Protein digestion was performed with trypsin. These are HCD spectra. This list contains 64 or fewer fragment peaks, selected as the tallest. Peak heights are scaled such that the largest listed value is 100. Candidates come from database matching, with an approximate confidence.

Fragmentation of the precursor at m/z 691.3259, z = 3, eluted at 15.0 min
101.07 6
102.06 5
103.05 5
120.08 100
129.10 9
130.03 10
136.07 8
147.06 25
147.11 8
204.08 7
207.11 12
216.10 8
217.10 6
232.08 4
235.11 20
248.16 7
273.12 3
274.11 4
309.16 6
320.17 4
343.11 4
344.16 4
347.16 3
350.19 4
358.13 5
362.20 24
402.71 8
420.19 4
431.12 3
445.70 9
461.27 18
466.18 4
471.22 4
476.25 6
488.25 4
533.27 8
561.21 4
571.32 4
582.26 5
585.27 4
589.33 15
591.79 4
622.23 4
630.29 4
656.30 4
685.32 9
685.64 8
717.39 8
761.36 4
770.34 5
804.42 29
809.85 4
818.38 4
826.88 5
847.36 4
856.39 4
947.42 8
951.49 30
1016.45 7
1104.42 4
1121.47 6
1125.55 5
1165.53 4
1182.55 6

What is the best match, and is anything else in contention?
1) FSGQLNNEGC(+71.04)FSQQVNTK 0.90

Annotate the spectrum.
- y1, 147.11
- y2, 248.16
- y3, 362.20
- y4, 461.27
- y5, 589.33
- y6, 717.39
- y7, 804.42
- y7++, 402.71
- y8, 951.49
- y8++, 476.25
- y9, 1125.55
- y10, 1182.55
- y10++, 591.79
- y11++, 656.30
- y13++, 770.34
- y14++, 826.88
- b2, 235.11
- b4, 420.19
- b5, 533.27
- b7, 761.36
- b9, 947.42
- b10, 1121.47
- y1-H2O, 129.10
- y5-H2O, 571.32
- y6-H2O++, 350.19
- y10-NH3, 1165.53
- y14-NH3++, 818.38
- b2-H2O, 217.10
- b3-H2O, 274.11
- b6-NH3, 630.29
- b10-NH3, 1104.42
- a2, 207.11
- p-H2O+++, 685.32
- p-NH3+++, 685.64
- int. GC(+71.04)-CO, 204.08
- int. SQ, 216.10
- int. GC(+71.04), 232.08
- int. SGQ, 273.12
- int. NNE, 358.13
- int. GC(+71.04)FS, 466.18
- imm. Q, 101.07
- imm. E, 102.06
- imm. F, 120.08